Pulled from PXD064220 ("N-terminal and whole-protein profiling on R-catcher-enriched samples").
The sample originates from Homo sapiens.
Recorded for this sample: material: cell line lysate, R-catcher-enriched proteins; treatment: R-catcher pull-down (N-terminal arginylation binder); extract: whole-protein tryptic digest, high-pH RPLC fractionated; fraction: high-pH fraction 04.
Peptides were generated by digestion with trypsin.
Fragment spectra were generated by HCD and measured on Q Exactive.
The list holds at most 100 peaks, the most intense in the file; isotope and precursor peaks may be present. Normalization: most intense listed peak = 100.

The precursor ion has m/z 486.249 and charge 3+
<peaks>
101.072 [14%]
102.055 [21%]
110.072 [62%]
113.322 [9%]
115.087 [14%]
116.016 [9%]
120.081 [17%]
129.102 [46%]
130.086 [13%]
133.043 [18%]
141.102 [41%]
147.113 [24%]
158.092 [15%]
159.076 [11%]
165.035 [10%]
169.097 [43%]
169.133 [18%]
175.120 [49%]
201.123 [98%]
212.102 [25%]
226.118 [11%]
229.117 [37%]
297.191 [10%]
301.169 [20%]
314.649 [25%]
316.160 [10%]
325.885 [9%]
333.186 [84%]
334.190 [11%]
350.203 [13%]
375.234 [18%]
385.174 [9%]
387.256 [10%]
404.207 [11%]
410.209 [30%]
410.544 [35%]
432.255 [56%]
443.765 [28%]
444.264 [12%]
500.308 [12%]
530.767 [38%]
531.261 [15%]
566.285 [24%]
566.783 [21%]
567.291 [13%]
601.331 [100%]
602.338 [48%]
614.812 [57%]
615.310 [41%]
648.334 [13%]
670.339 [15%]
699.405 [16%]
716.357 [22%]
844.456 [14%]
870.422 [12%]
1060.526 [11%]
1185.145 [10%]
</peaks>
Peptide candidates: {"VEPASEKDPESLR": "confident"}
Modifications: none
Chemical formula: C61H101N17O24
Theoretical neutral mass: 1455.7205 Da
Backbone bonds with an ion: 8 of 12
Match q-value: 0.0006
Source protein: ETS translocation variant 3 (ETV3, P41162)
Location: 382-394
Organism: Homo sapiens
Observed mass: 1455.725 Da
Residues the ladder does not order: V1-E2, S5-E6, P9-E10, S11-L12
Peak identities: 175.120 is y1, 375.234 is y3, 601.331 is y5, 301.169 is y5(2+), 716.357 is y6, 844.456 is y7, 1060.526 is y9, 530.767 is y9(2+), 566.285 is y10(2+), 614.812 is y11(2+), 410.209 is y11(3+), 229.117 is b2, 158.092 is y1-17, 201.123 is a2, 385.174 is EPAS internal, 102.055 is immonium E, 410.544 is y11(3+)+i, 566.783 is y10(2+)+i, 602.338 is y5+i, 615.310 is y11(2+)+i